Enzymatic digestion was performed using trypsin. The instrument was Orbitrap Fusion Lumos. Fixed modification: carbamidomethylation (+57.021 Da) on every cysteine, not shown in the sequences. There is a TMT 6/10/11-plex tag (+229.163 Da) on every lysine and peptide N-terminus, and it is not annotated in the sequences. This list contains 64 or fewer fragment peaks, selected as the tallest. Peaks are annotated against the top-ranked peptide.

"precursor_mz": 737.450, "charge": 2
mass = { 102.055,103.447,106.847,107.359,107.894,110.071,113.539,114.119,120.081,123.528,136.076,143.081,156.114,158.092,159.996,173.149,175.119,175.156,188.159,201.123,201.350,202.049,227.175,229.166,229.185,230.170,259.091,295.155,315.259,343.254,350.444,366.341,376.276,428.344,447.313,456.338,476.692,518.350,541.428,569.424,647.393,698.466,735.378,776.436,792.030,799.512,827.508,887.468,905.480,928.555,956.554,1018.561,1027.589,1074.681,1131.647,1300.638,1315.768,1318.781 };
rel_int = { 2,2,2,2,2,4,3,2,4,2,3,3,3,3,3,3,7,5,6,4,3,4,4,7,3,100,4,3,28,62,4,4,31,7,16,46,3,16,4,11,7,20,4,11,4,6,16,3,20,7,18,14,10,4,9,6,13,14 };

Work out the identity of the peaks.
y1+ (376.276) | y2+ (447.313) | y3+ (518.350) | y4+ (647.393) | y5+ (776.436) | y6+ (905.480) | y7+ (1018.561) | y8+ (1131.647) | b1+ (343.254) | b2+ (456.338) | b3+ (569.424) | b4+ (698.466) | b5+ (827.508) | b6+ (956.554) | b7+ (1027.589) | y6-H2O+ (887.468) | a1+ (315.259) | a2+ (428.344) | a3+ (541.428) | a5+ (799.512) | a6+ (928.555) | internal AA (143.081) | internal LI (227.175) | internal EE (259.091) | E immonium (102.055) | intact tag (230.170)

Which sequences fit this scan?
1. LLIEEEAAK | confident, 99%